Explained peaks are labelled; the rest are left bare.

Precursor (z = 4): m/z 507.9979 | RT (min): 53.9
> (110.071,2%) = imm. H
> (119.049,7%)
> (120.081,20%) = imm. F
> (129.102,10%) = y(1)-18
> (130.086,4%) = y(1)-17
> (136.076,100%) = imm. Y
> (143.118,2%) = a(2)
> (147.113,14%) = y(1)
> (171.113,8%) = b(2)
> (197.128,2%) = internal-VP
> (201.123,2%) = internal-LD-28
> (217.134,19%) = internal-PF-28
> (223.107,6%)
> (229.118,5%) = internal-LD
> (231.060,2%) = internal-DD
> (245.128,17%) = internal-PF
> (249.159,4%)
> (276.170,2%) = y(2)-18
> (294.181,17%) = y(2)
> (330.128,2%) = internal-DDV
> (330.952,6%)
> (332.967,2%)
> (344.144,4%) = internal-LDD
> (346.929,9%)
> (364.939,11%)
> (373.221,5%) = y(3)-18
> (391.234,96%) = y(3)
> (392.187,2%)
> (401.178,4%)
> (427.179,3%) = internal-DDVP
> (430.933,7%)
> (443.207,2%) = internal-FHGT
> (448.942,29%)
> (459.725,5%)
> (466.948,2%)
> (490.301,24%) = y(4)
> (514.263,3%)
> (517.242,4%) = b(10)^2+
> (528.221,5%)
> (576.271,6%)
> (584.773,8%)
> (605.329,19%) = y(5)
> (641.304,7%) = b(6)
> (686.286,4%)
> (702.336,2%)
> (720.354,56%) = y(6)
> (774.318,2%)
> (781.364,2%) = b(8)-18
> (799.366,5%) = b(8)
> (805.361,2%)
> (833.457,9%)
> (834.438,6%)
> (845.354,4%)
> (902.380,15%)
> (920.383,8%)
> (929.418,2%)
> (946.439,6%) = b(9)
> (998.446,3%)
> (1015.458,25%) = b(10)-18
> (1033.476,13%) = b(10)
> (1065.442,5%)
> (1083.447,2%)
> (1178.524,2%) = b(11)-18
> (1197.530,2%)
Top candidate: LGADFHGTFSYLDDVPFK
Certainty: 99%
Theoretical neutral mass: 2027.9629 Da; Mass error: -0.2 ppm; Protein match: Ubiquitin-associated protein 1 (UBAP1, Q9NZ09)

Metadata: The sample is from Homo sapiens. Proteolysis was carried out with trypsin. MS/MS fragmentation: HCD.